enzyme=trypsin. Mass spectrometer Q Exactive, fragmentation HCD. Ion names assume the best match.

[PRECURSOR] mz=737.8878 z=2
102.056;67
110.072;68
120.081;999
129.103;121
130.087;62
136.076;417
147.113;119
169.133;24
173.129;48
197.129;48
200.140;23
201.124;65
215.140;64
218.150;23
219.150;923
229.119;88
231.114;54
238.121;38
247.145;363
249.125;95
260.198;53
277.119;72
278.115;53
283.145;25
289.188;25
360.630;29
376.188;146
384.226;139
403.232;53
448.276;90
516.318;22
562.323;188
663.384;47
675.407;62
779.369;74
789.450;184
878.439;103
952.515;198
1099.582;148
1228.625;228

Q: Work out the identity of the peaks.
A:
m/z 147.113: y_1 +K
m/z 260.198: y_2 +L
m/z 448.276: y_4 +ST
m/z 562.323: y_5 +N
m/z 675.407: y_6 +I
m/z 789.450: y_7 +N
m/z 952.515: y_8 +Y
m/z 1099.582: y_9 +F
m/z 1228.625: y_10 +E
m/z 247.145: b_2 +FV
m/z 376.188: b_3 +E
m/z 129.103: y_1-H2O
m/z 130.087: y_1-NH3
m/z 219.150: a_2
m/z 197.129: int TL-H2O
m/z 201.124: int VE-CO
m/z 215.140: int TL
m/z 229.119: int VE
m/z 249.125: int EF-CO
m/z 277.119: int EF
m/z 278.115: int YN
m/z 102.056: immonium E
m/z 120.081: immonium F
m/z 136.076: immonium Y

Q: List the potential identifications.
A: FVEFYNINSTLK (0.99)

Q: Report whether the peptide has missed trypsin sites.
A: Missed sites: 0.